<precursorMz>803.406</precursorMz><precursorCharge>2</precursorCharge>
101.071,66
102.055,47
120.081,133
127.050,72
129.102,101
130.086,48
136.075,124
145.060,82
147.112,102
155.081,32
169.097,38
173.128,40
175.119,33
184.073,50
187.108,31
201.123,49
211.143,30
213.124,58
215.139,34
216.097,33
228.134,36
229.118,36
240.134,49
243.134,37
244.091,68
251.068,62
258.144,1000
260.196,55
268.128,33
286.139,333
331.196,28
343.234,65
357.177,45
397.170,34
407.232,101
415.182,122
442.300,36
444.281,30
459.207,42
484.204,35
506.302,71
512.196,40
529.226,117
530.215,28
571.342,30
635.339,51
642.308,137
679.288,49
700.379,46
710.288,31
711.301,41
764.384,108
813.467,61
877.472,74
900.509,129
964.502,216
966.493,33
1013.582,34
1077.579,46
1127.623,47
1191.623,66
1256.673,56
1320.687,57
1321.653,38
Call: [+57.0215]-DLENLSIEEVM[+15.9949]LK (0.55); else D[+57.0215]LENLSIEEVM[+15.9949]LK (0.15)
Localization is not certain.
Identified fragments (first sequence): 102.055 -> imm(E), 129.102 -> y1-H2O, 130.086 -> y1-NH3, 145.060 -> a1, 147.112 -> y1, 173.128 -> int LS-CO, 201.123 -> int LS, 215.139 -> int LE-CO, 216.097 -> int EN-CO, 228.134 -> int NL, 229.118 -> int EV, 243.134 -> int LE, 244.091 -> int EN, 258.144 -> a2, 260.196 -> y2, 268.128 -> b2-H2O, 286.139 -> b2, 343.234 -> y3-CH4SO, 357.177 -> int LEN, 397.170 -> b3-H2O, 407.232 -> y3, 415.182 -> b3, 442.300 -> y4-CH4SO, 459.207 -> int SIEE, 506.302 -> y4, 512.196 -> b4-NH3, 529.226 -> b4, 571.342 -> y5-CH4SO, 635.339 -> y5, 642.308 -> b5, 764.384 -> y6, 813.467 -> y7-CH4SO, 877.472 -> y7, 964.502 -> y8, 1013.582 -> y9-CH4SO, 1077.579 -> y9, 1127.623 -> y10-CH4SO, 1191.623 -> y10, 1256.673 -> y11-CH4SO

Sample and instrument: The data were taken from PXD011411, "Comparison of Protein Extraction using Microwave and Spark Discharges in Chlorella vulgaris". Material from Chlorella vulgaris was analysed. The sample: material: whole cells; treatment: spark discharge; extract: pellet; time: directly processed. Digestion protease: trypsin. Acquisition: HCD on Q Exactive.